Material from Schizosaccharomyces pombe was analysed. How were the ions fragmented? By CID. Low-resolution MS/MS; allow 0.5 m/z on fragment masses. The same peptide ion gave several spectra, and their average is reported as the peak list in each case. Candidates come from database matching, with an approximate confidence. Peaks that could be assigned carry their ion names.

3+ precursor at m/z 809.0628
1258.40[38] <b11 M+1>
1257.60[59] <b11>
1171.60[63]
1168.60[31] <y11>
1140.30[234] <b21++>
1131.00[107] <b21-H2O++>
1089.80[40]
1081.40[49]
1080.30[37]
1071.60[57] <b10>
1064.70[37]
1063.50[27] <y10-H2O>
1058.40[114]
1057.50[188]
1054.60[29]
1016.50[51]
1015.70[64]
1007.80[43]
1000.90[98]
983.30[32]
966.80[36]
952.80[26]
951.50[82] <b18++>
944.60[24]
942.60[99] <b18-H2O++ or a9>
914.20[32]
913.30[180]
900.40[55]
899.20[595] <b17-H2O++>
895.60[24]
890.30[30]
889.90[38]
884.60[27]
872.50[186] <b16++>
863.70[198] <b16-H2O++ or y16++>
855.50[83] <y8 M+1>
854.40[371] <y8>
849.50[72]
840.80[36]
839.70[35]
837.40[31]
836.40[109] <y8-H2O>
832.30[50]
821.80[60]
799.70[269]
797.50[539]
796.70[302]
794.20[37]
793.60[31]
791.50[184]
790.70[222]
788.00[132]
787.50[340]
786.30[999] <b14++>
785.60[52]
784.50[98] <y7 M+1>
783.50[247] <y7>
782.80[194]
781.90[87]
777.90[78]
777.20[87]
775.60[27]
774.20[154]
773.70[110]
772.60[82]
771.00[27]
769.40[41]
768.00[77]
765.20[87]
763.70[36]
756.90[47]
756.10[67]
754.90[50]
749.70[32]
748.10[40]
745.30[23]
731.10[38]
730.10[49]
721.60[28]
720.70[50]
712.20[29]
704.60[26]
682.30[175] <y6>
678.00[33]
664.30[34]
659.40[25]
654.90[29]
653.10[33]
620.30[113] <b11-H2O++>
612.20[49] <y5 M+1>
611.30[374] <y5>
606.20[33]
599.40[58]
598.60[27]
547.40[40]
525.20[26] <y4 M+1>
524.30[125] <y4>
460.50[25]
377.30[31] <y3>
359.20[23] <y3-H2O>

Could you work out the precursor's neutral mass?
The calculation (m/z − 1.00728) × 3 returns 2424.167 Da.

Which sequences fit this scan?
VPLNQM[Oxidation]TIGTWSNLATASM[Oxidation]ETK
Certainty: high

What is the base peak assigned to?
That's b14++ at m/z 786.30, in other words the first 14 residues (VPLNQMTIGTWSNL), charge 2+.

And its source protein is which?
5'-AMP-activated protein kinase subunit gamma (cbs2, Q10343), residues 182 to 203.